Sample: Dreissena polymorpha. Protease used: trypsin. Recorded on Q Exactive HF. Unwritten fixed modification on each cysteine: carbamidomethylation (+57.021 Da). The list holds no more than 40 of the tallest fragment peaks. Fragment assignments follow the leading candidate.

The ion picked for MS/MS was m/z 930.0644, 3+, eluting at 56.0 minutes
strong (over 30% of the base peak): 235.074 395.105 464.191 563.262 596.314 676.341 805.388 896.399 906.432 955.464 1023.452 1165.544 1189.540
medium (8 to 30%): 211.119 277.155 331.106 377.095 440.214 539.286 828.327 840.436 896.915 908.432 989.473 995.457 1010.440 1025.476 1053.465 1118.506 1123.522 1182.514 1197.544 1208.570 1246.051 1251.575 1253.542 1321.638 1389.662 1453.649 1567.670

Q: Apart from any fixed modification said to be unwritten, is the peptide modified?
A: Yes. The peptide carries the following: oxidation on M1 and oxidation on M16.

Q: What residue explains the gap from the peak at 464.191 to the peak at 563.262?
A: The peaks are 99.071 apart, matching valine (V) with residue mass 99.068.

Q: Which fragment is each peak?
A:
  464.191 y3+ +CER
  563.262 y4+ +V
  676.341 y5+ +L
  805.388 y6+ +E
  906.432 y7+ +T
  1053.465 y8+ +M[+15.9949]
  1182.514 y9+ +E
  1253.542 y10+ +A
  1453.649 y12+ +SI
  1025.476 y17++
  1197.544 y20++ +PSC
  235.074 b2+ +M[+15.9949]S
  395.105 b3+ +C
  989.473 y8-CH4SO+
  1118.506 y9-CH4SO+
  1189.540 y10-CH4SO+
  1389.662 y12-CH4SO+
  1165.544 y20-CH4SO++
  331.106 b3-CH4SO+
  377.095 b3-H2O+

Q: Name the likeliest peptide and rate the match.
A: M[+15.9949]SCPSCPDRDISIAEM[+15.9949]TELVCER
Conf.: very high, 99%

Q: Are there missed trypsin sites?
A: 1, after R9.